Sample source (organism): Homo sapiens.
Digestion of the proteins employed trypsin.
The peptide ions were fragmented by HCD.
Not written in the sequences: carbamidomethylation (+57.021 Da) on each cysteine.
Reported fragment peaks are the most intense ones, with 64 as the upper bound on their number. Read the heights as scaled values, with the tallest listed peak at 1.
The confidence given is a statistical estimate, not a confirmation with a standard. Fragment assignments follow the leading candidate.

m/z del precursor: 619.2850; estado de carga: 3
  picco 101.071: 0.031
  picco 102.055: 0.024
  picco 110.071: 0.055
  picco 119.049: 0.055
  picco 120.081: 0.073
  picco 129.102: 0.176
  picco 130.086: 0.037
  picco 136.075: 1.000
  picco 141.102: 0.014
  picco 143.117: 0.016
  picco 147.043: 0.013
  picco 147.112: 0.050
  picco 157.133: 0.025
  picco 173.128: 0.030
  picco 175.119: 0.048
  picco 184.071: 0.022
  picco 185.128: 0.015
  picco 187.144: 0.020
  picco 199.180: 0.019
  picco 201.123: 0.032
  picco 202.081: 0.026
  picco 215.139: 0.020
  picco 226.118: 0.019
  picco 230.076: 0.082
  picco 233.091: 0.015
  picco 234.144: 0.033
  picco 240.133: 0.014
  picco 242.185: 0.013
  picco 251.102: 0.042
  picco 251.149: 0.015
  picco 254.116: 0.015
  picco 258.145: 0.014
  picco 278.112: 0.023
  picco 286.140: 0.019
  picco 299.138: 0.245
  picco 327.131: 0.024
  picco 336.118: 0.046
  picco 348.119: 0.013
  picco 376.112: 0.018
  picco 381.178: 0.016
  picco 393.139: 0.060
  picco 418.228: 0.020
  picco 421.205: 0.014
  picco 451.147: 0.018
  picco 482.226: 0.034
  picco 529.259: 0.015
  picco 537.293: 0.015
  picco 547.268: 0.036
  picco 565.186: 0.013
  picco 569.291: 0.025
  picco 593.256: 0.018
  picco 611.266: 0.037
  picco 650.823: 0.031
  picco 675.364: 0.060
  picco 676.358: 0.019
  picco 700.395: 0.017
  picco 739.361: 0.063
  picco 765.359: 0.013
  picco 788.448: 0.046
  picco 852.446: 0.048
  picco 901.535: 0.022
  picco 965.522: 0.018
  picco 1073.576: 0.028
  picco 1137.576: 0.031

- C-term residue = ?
  K, that is, lysine.

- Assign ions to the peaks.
  y1 +K: 147.112
y2 +S: 234.144
y3 +M[Oxidation]: 381.178
y4 +T: 482.226
y5 +E: 611.266
y6 +K: 739.361
y7 +I: 852.446
y8 +I: 965.522
y10 +GD: 1137.576
y10++: 569.291
y11++ +Y: 650.823
y13++ +ND: 765.359
b2 +YY: 327.131
y1-H2O: 129.102
y1-NH3: 130.086
y4-CH4SO: 418.228
y5-CH4SO: 547.268
y5-H2O: 593.256
y6-CH4SO: 675.364
y7-CH4SO: 788.448
y8-CH4SO: 901.535
y10-CH4SO: 1073.576
y10-CH4SO++: 537.293
a2: 299.138
int(ND-CO): 202.081
int(ND): 230.076
int(KE-H2O): 240.133
int(IK): 242.185
int(KE): 258.145
int(YN): 278.112
int(GDI): 286.140
int(DYG): 336.118
int(YND): 393.139
int(DYGD): 451.147
Imm-E: 102.055
Imm-Y: 136.075

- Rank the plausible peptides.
  YYNDYGDIIKETM[Oxidation]SK
Conf.: 99%